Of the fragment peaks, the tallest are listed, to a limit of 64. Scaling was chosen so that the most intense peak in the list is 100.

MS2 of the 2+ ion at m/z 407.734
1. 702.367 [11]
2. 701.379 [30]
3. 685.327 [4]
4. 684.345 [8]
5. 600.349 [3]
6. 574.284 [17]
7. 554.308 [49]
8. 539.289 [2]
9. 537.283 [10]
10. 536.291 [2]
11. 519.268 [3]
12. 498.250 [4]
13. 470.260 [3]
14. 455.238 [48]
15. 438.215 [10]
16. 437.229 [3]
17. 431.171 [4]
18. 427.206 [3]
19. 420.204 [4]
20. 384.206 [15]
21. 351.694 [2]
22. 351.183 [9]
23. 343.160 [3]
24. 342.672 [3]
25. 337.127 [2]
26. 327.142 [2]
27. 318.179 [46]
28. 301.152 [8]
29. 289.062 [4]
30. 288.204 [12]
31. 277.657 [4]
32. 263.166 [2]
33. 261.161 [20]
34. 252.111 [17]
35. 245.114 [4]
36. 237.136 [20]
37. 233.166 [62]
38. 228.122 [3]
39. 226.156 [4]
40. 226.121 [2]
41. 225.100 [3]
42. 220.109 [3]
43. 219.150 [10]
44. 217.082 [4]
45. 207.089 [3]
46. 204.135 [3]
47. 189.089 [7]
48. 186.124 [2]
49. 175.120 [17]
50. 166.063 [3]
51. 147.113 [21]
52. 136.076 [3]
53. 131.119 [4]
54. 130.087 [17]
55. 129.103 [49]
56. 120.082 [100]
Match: LFVHNGK
Match confidence: almost certain, 99%
Lower-ranked matches: nothing close
Modified residues: none | Chemical formula: C38H59N11O9 | Calculated monoisotopic mass: 813.4497 Da | Explained intensity: 77% | Observed mass: 813.453 Da | Stretches of unproven order: none
Assignments: 120.082 = imm F; 233.166 = a2; 554.308 = y5; 129.103 = y1-18; 455.238 = y4; 318.179 = y3; 701.379 = y6; 147.113 = y1; 237.136 = internal-VH; 261.161 = b2; 252.111 = internal-HN; 130.087 = y1-17; 384.206 = internal-FVH; 438.215 = y4-17; 537.283 = y5-17; 301.152 = y3-17; 684.345 = y6-17; 277.657 = y5^2; 498.250 = internal-FVHN; 437.229 = y4-18; 228.122 = y4^2; 204.135 = y2; 186.124 = y2-18

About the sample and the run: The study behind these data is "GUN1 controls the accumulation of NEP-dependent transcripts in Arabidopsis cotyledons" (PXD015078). The sample is from Arabidopsis thaliana. Conditions of this sample: strain: Col-0; genotype: wild type; material: seedlings (cotyledons); treatment: lincomycin; time: 6 days after sowing; extract: soluble protein fraction. Digest: trypsin. MS used: Q Exactive.